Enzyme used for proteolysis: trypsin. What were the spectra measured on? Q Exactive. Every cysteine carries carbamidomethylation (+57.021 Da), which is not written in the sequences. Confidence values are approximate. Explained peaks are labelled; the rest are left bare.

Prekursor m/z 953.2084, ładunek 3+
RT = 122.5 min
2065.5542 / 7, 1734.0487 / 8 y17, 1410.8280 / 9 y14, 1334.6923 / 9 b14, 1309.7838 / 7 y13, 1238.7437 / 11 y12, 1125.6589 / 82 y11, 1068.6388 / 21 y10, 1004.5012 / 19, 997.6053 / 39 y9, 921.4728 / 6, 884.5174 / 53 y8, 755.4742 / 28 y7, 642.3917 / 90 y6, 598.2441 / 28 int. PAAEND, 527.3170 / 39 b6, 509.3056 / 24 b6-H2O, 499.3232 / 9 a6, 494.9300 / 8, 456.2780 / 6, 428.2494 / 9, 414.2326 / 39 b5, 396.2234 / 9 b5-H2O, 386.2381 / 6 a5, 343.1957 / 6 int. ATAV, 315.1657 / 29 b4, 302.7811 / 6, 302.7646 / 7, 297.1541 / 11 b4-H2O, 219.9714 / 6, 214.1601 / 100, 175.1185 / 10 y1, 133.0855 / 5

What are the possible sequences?
AATAVLPAAENDPILTALGALELPGLTVR [0.99]